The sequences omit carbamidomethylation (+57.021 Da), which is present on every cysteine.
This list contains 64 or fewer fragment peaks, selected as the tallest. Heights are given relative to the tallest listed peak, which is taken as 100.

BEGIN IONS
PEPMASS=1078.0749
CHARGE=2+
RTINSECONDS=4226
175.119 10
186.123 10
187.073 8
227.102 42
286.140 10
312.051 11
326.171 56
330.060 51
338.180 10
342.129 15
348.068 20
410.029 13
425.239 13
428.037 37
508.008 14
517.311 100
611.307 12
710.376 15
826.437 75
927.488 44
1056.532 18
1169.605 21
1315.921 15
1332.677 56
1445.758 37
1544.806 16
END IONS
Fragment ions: [(175.119, "y1"), (187.073, "internal DA"), (227.102, "internal PE"), (286.140, "b3"), (326.171, "internal IDP"), (342.129, "internal DPE"), (425.239, "internal PEVV"), (517.311, "y5"), (611.307, "b6"), (710.376, "b7"), (826.437, "y8"), (927.488, "y9"), (1056.532, "y10"), (1169.605, "y11"), (1332.677, "y12"), (1445.758, "y13"), (1544.806, "y14")]
Likeliest peptide: GIDPEVVIYLETPPDAGTLR [45%] / GIDPEVVLYLETPPDAGTLR [45%]
The sequence fits with Ile and with Leu.

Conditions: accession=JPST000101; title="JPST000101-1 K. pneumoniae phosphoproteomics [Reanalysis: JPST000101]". Sample from Klebsiella pneumoniae. Sample details: extract: phosphopeptide enrichment. Protein digestion was performed with trypsin. Instrument: TripleTOF 5600.